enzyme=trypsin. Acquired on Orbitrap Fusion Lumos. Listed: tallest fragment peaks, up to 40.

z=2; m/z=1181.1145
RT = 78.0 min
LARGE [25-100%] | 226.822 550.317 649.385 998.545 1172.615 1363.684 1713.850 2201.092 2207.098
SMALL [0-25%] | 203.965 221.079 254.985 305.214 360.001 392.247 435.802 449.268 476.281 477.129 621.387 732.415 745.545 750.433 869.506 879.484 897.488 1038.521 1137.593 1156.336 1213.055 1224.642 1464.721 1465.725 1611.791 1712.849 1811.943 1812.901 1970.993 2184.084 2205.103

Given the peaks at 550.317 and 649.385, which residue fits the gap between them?
The separation is 99.068, consistent with valine (V) at residue mass 99.068.

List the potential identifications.
* (+304.21)-SGTVTFTPEVGSAAFETSLR, 99%

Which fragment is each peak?
305.214 -> cleaved tag | 392.247 -> b1 | 449.268 -> b2 | 476.281 -> y4 | 550.317 -> b3 | 621.387 -> a4 | 649.385 -> b4 | 732.415 -> b5-H2O | 750.433 -> b5 | 869.506 -> a6 | 879.484 -> b6-H2O | 897.488 -> b6 | 998.545 -> b7 | 1038.521 -> y10 | 1137.593 -> y11 | 1172.615 -> precursor-NH3 2+ | 1224.642 -> b9 | 1363.684 -> y13 | 1464.721 -> y14 | 1465.725 -> y14 iso1 | 1611.791 -> y15 | 1712.849 -> y16 | 1811.943 -> y17

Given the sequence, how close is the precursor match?
Error -1.7 ppm vs. calculated m/z 1181.1165.

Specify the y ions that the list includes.
y4, y10, y11, y13, y14, y15, y16 and y17.

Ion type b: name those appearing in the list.
b1, b2, b3, b4, b5, b6, b7 and b9.